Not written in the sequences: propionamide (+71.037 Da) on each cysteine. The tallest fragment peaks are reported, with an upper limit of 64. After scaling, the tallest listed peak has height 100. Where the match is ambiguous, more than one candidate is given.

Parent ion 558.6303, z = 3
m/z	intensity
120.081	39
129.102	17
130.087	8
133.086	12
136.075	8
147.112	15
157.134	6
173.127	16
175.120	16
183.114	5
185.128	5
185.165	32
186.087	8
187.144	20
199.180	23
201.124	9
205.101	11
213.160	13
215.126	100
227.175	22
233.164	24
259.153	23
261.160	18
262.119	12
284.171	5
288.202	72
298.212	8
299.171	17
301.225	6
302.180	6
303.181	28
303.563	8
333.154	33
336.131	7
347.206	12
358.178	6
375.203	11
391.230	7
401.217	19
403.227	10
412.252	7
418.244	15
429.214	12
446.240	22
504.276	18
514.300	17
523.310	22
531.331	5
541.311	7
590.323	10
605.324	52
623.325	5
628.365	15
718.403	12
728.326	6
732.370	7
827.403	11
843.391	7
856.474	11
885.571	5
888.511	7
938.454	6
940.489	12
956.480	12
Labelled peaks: F immonium (120.08), y(1) (175.12), a(2) (185.17), b(2) (213.16), internal GFG (262.12), y(2) (288.20), internal GFGL (375.20), y(3) (403.23), y(4) (504.28), y(5) (605.32), y(11)(2+) (623.33), y(6) (718.40), b(8) (843.39), y(8) (888.51), b(9)-18 (938.45), b(9) (956.48)
Best match: VLSEH[+15.9949]GFGLITTDIR (likely, 70%); another sequence or form (long shot, 30%)
Neutral mass: 1672.869 Da

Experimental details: The specimen is from Bos taurus. Sample details: strain: German Holstein; material: kidney cortex and medulla; medium: total mixed ration, 15% crude protein. Proteolysis was carried out with trypsin. Measured on Q Exactive HF.